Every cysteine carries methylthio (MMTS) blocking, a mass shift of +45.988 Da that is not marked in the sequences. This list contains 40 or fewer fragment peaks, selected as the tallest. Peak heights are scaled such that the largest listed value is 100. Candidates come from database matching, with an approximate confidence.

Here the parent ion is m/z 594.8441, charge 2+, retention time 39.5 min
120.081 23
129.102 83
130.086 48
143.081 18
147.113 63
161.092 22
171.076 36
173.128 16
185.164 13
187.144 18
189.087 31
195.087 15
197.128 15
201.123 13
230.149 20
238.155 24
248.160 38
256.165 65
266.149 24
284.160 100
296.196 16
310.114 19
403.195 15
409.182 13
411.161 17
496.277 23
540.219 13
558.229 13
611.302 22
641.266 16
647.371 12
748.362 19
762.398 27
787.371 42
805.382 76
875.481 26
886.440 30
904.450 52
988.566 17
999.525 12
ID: VTLIDKGDTVK
Certainty: 0.98
Chemical formula: C52H93N13O18; Monoisotopic mass: 1187.6762 Da; Bonds covered: 5 of 10; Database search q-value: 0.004
Peak assignments:
129.102  y1-H2O
147.113  y1
130.086  y1-NH3
762.398  y7
875.481  y8
988.566  y9
296.196  b3-H2O
173.128  a2
201.123  b2
647.371  y6

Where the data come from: organism=Marchantia polymorpha. The digestion used trypsin. Setup: Orbitrap Exploris 480, HCD.